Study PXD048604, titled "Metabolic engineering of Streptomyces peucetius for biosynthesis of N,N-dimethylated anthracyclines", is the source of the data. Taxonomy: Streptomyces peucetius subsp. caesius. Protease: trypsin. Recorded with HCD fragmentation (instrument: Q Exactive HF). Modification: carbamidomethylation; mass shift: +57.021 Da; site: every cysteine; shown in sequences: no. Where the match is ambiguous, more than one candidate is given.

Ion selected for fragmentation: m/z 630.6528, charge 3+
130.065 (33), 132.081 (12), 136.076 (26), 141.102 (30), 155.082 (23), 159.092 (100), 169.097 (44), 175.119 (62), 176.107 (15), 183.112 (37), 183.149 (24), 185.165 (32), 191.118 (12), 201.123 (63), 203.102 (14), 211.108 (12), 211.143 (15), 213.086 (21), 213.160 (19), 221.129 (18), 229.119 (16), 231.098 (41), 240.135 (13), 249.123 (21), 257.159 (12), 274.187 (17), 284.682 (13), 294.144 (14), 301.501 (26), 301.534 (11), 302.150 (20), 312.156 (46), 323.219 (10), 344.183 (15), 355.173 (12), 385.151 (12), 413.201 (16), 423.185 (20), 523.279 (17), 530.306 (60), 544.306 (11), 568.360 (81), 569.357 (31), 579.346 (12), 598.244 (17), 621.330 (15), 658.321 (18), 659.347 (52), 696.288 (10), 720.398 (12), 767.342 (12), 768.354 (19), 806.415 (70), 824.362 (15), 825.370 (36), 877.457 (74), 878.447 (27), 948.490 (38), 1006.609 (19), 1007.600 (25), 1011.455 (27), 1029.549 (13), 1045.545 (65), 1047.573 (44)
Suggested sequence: EVTELSWPAAFEQQVR 0.99
Mods: none
Chemical formula: C85H128N22O27
Mass error: +2.5 ppm
Explained intensity: 41%
Order taken from the database: E1-V2, T3-W7
Identified fragments: 159.092 (immonium W), 877.457 (y7), 806.415 (y6), 1045.545 (y9), 201.123 (a2), 175.119 (y1), 530.306 (y4), 659.347 (y5), 312.156 (b3-H2O), 948.490 (y8), 523.279 (y9(2+)), 274.187 (y2), 229.119 (b2), 344.183 (internal-TEL), 240.135 (internal-PAA), 257.159 (y2-NH3), 211.108 (b2-H2O)